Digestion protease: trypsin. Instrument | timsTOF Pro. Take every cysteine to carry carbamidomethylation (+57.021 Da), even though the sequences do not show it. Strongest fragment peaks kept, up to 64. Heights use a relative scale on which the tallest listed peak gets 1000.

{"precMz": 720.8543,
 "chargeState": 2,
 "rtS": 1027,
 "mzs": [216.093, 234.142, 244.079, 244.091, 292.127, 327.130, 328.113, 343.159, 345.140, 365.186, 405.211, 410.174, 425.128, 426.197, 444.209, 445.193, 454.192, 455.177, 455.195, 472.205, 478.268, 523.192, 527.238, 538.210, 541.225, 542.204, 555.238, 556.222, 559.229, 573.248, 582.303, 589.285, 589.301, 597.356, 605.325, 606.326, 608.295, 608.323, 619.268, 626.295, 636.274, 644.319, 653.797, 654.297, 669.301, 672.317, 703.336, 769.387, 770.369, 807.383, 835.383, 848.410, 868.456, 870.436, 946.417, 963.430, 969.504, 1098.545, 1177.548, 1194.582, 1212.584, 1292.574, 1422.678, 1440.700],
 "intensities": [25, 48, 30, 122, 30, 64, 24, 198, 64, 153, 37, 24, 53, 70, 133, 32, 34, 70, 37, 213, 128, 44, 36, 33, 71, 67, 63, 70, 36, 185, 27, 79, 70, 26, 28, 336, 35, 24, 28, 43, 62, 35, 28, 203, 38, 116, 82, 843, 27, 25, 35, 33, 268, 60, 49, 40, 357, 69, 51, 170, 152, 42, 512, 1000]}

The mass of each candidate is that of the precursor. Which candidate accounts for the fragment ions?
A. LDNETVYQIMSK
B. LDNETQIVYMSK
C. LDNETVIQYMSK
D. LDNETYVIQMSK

A

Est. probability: 99%
Annotation: 234.142 -> y2; 365.186 -> y3; 478.268 -> y4; 606.326 -> y5; 769.387 -> y6; 868.456 -> y7; 969.504 -> y8; 1098.545 -> y9; 1212.584 -> y10; 343.159 -> b3; 472.205 -> b4; 573.248 -> b5; 672.317 -> b6; 835.383 -> b7; 963.430 -> b8; 589.301 -> y5-17; 1194.582 -> y10-18; 454.192 -> b4-18; 455.177 -> b4-17; 555.238 -> b5-18; 556.222 -> b5-17; 654.297 -> b6-18; 946.417 -> b8-17; 444.209 -> a4; 644.319 -> a6; 807.383 -> a7; 1440.700 -> precursor; 244.091 -> internal-NE; 292.127 -> internal-YQ; 327.130 -> internal-NET-18; 345.140 -> internal-NET; 405.211 -> internal-YQI